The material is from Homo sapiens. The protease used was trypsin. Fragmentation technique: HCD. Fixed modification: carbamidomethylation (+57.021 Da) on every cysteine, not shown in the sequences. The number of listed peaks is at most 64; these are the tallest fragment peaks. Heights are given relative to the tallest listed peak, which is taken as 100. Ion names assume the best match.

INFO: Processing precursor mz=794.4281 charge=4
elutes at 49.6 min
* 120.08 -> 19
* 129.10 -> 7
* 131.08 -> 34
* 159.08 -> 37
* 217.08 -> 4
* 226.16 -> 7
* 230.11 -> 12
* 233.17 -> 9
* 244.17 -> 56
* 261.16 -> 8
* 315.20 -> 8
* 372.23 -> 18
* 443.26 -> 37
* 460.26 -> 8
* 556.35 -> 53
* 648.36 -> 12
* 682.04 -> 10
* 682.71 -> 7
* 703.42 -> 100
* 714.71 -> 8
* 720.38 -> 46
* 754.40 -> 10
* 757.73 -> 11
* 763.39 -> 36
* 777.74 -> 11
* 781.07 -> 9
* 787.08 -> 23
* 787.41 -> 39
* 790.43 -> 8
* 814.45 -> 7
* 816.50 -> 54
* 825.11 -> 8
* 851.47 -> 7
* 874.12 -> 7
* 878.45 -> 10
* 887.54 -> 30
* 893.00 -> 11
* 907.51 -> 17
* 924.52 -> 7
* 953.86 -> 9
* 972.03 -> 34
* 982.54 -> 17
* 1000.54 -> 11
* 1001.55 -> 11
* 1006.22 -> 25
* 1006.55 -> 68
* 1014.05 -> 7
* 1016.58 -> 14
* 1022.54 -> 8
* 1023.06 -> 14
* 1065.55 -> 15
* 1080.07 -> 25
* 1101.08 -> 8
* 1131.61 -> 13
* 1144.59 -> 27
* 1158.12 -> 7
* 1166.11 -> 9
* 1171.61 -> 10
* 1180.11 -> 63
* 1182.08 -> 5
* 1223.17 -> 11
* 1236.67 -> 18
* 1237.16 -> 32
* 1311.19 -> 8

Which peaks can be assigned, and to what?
{"y2 +PK": 244.17, "y3 +A": 315.20, "y4 +G": 372.23, "y5 +A": 443.26, "y6 +L": 556.35, "y7 +F": 703.42, "y8 +L": 816.50, "y9 +A": 887.54, "y10 +E": 1016.58, "y11 +D": 1131.61, "y26^3+": 924.52, "y28^3+ +SS": 982.54, "y29^3+ +A": 1006.22, "b2 +SA": 159.08, "b3 +A": 230.11, "b18^2+": 907.51, "b19^2+ +E": 972.03, "b19^3+": 648.36, "b20^3+ +T": 682.04, "b21^2+ +D": 1080.07, "b21^3+": 720.38, "b22^2+ +E": 1144.59, "b22^3+": 763.39, "b23^2+ +A": 1180.11, "b23^3+": 787.08, "y1-H2O": 129.10, "y2-H2O": 226.16, "a2": 131.08, "TD internal": 217.08, "LF-CO internal": 233.17, "LF internal": 261.16, "imm(F)": 120.08, "b23^3+ M+1": 787.41, "y29^3+ M+1": 1006.55}

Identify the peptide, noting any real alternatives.
SAASSGARALKTLRSWGLETDEALFLAGAPK
Posterior probability: 99%
Could also be: none

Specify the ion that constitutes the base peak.
Peak at m/z 703.42, assigned y7: the last 7 residues (FLAGAPK), charge 1+.

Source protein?
Cytosolic 5'-nucleotidase 1A (NT5C1A, Q9BXI3), residues 284 to 314.

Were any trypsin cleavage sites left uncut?
Yes; the enzyme missed 3, after R8, K11 and R14.

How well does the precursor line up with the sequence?
The mass error is 0.0 ppm, as the calculated m/z is 794.4281.